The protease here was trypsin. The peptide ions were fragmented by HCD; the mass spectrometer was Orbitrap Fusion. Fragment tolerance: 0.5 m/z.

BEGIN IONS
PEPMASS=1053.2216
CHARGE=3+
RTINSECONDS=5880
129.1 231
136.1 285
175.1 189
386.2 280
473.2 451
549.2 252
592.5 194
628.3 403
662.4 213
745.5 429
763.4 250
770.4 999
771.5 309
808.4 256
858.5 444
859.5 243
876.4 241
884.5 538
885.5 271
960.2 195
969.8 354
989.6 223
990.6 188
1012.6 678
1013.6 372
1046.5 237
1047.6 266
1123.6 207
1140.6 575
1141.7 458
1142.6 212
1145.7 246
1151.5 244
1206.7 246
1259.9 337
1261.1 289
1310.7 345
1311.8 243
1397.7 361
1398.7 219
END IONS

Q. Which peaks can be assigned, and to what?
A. 136.1 = immonium Y | 175.1 = y(1) | 386.2 = y(4) | 473.2 = y(5) | 549.2 = b(6) | 662.4 = b(7) | 745.5 = b(8)-H2O | 763.4 = b(8) | 770.4 = y(8) | 771.5 = y(8) isotope | 858.5 = b(9)-H2O | 859.5 = b(9)-H2O isotope | 876.4 = b(9) | 884.5 = y(9) | 885.5 = y(9) isotope | 969.8 = y(20)++ | 989.6 = b(10) | 1012.6 = y(10) | 1013.6 = y(10) isotope | 1046.5 = b(11) | 1123.6 = y(11)-NH3 | 1140.6 = y(11) | 1310.7 = y(13) | 1311.8 = y(13) isotope | 1397.7 = y(14) | 1398.7 = y(14) isotope

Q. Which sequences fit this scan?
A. SGAYVALTLLGSSPSSIGVSGLQQNPSLSGGPR
Certainty: 99%

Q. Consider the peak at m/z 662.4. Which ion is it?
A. Assignment for m/z 662.4: b(7), i.e. the first 7 residues (SGAYVAL), charge 1+.

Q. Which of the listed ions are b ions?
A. b6, b7, b8, b9, b10 and b11.

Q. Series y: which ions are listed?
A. y1, y4, y5, y8, y9, y10, y11, y13, y14 and y20.